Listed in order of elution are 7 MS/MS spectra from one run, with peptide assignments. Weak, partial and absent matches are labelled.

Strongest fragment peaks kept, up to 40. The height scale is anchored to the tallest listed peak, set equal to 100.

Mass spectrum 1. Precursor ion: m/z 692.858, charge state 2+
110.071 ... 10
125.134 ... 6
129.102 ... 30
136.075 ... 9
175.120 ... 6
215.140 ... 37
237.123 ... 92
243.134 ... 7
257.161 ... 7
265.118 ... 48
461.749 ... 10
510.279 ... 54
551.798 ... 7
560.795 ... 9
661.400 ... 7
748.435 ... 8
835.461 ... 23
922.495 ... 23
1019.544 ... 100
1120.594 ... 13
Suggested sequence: TYTPSSSK(cam)SLTR - likely, 70%
Peak assignments:
| m/z | ion |
|---|---|
| 175.120 | y1 |
| 661.400 | y5 |
| 748.435 | y6 |
| 835.461 | y7 |
| 922.495 | y8 |
| 461.749 | y8^2 |
| 1019.544 | y9 |
| 510.279 | y9^2 |
| 1120.594 | y10 |
| 560.795 | y10^2 |
| 265.118 | b2 |
| 551.798 | y10-18^2 |
| 237.123 | a2 |
| 215.140 | int LT |
| 136.075 | immonium Y |

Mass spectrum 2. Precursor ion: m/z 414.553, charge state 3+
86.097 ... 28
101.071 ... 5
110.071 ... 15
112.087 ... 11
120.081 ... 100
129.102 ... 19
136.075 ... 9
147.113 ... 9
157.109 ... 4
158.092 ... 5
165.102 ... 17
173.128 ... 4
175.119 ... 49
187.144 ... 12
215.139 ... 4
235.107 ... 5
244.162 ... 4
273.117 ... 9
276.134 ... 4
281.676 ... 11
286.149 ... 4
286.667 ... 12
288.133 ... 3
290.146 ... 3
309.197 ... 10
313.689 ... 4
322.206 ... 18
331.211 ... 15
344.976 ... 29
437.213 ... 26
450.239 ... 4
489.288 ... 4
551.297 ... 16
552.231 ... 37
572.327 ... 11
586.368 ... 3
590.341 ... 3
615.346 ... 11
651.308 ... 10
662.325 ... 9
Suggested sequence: RKFGTVDFDR at M+1 - near certain, 99%
Peak assignments:
| m/z | ion |
|---|---|
| 175.119 | y1 |
| 290.146 | y2 |
| 437.213 | y3 |
| 651.308 | y5 |
| 489.288 | b4 |
| 590.341 | b5 |
| 157.109 | y1-18 |
| 158.092 | y1-17 |
| 273.117 | y2-17 |
| 572.327 | b5-18 |
| 286.667 | b5-18^2 |
| 112.087 | immonium R-17 |
| 120.081 | immonium F |

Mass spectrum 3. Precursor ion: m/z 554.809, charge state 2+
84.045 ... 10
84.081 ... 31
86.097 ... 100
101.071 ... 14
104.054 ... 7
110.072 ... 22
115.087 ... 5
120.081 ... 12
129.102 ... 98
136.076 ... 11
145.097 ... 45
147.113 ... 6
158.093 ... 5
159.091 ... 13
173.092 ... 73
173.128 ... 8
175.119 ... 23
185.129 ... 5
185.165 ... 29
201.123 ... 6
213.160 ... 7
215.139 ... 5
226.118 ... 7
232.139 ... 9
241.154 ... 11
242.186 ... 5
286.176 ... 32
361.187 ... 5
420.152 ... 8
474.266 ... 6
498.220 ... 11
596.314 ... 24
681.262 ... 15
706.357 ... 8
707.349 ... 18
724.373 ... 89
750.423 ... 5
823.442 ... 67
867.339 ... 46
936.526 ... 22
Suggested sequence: TALVQN(-nh3)GPGLR - likely, 70%
Peak assignments:
| m/z | ion |
|---|---|
| 175.119 | y1 |
| 596.314 | y6 |
| 724.373 | y7 |
| 823.442 | y8 |
| 936.526 | y9 |
| 173.092 | b2 |
| 286.176 | b3 |
| 158.093 | y1-17 |
| 707.349 | y7-17 |
| 145.097 | a2 |
| 185.129 | int AL |
| 185.165 | int LV-28 |
| 213.160 | int LV |
| 84.045 | immonium Q-17 |
| 86.097 | immonium L/I |
| 101.071 | immonium Q |

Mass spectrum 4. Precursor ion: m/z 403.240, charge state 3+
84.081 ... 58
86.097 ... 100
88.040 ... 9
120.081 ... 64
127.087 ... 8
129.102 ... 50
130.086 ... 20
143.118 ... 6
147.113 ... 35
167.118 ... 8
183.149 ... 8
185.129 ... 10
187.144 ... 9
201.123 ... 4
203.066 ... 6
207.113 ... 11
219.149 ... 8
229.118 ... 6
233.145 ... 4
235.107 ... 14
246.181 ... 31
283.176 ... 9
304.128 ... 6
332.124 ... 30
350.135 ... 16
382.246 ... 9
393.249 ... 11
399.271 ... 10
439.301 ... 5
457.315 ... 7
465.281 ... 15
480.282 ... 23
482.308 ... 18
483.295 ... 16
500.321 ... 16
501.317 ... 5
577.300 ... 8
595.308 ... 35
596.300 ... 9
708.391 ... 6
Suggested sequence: KK(carb)VTLDSFVK - toss-up, 45%; or K(carb)KVTLDSFVK - long shot, 35%; or (carb)-KKVTLDSFVK - long shot, 10%
Peak assignments (best match):
| m/z | ion |
|---|---|
| 147.113 | y1 |
| 246.181 | y2 |
| 393.249 | y3 |
| 480.282 | y4 |
| 595.308 | y5 |
| 708.391 | y6 |
| 399.271 | b3 |
| 500.321 | b4 |
| 129.102 | y1-18 |
| 130.086 | y1-17 |
| 577.300 | y5-18 |
| 283.176 | b2-17 |
| 382.246 | b3-17 |
| 482.308 | b4-18 |
| 483.295 | b4-17 |
| 201.123 | int VT |
| 203.066 | int DS |
| 207.113 | int SF-28 |
| 229.118 | int LD |
| 235.107 | int SF |
| 332.124 | int DSF-18 |
| 350.135 | int DSF |
| 84.081 | immonium K-17 |
| 86.097 | immonium L/I |
| 88.040 | immonium D |
| 120.081 | immonium F |

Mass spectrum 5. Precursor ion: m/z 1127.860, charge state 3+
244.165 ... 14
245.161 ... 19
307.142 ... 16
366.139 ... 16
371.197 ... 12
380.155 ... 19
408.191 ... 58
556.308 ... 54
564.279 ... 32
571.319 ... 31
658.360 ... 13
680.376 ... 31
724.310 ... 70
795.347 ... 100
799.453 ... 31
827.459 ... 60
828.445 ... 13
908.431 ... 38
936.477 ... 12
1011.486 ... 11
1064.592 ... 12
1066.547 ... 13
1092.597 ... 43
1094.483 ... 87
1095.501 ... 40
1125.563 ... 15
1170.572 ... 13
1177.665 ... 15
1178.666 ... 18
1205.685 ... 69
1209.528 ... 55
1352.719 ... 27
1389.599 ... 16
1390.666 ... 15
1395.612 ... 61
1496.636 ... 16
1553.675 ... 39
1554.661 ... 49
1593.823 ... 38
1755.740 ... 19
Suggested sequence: AGVQPARFPPAIM(ox)C(cam)LSDGTWDGEIAC(cam)GVTC(cam)K at M+1 - near certain, 99%
Peak assignments:
| m/z | ion |
|---|---|
| 307.142 | y2 |
| 408.191 | y3 |
| 564.279 | y5 |
| 724.310 | y6 |
| 795.347 | y7 |
| 908.431 | y8 |
| 1094.483 | y10 |
| 1209.528 | y11 |
| 1395.612 | y12 |
| 1496.636 | y13 |
| 1553.675 | y14 |
| 1755.740 | y16 |
| 680.376 | b7 |
| 827.459 | b8 |
| 1092.597 | b11 |
| 1205.685 | b12 |
| 1352.719 | b13 |
| 799.453 | a8 |
| 1064.592 | a11 |

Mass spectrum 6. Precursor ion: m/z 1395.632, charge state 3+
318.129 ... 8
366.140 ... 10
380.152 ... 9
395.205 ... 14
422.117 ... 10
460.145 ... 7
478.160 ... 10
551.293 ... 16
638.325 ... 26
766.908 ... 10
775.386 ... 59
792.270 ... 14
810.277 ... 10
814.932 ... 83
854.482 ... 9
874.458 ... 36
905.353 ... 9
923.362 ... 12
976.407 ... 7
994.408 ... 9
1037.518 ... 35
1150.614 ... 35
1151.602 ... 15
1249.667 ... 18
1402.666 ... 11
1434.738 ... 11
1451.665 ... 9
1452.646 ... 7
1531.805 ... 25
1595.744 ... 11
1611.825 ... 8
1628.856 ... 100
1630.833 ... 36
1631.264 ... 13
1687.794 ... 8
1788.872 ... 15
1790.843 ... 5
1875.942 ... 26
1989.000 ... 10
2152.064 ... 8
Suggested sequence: TDTC(cam)C(cam)TALASSIVC(cam)EGSSMYLSC(cam)PPGQVLYVHSGVYGR at M+2 - near certain, 99%
Peak assignments:
| m/z | ion |
|---|---|
| 395.205 | y3 |
| 551.293 | y5 |
| 638.325 | y6 |
| 775.386 | y7 |
| 874.458 | y8 |
| 1037.518 | y9 |
| 1150.614 | y10 |
| 1249.667 | y11 |
| 1434.738 | y13 |
| 1531.805 | y14 |
| 1628.856 | y15 |
| 814.932 | y15^2 |
| 1788.872 | y16 |
| 1989.000 | y18 |
| 2152.064 | y19 |
| 1451.665 | y26^2 |
| 318.129 | b3 |
| 478.160 | b4 |
| 810.277 | b7 |
| 923.362 | b8 |
| 994.408 | b9 |
| 1611.825 | y15-17 |
| 460.145 | b4-18 |
| 792.270 | b7-18 |
| 905.353 | b8-18 |
| 422.117 | int TC(cam)C(cam) |

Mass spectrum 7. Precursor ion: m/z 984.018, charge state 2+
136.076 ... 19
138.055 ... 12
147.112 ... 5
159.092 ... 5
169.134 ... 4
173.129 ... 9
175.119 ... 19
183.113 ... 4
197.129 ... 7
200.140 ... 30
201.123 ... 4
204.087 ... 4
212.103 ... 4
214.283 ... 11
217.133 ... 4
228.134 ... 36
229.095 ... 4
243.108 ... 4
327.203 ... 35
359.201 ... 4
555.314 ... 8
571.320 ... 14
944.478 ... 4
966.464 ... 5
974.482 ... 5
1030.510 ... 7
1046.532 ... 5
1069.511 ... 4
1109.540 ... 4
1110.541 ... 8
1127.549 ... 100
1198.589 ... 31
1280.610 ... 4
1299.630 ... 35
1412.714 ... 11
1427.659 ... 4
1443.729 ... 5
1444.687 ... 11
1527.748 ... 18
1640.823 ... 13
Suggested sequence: NIVLDLTAPSGITW(kyn)GSYR - likely, 80%
Peak assignments:
| m/z | ion |
|---|---|
| 175.119 | y1 |
| 1127.549 | y10 |
| 1198.589 | y11 |
| 1299.630 | y12 |
| 1412.714 | y13 |
| 1527.748 | y14 |
| 1640.823 | y15 |
| 228.134 | b2 |
| 327.203 | b3 |
| 555.314 | b5 |
| 1109.540 | y10-18 |
| 200.140 | a2 |
| 136.076 | immonium Y |
| 159.092 | immonium W |

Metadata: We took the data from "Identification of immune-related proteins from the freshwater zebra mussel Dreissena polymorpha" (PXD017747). Sample: Dreissena polymorpha. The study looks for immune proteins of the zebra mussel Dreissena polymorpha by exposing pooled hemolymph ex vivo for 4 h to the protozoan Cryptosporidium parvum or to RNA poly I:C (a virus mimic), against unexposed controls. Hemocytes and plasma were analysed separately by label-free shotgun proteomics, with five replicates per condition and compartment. Protein digestion was performed with trypsin. Instrument used: Q Exactive HF.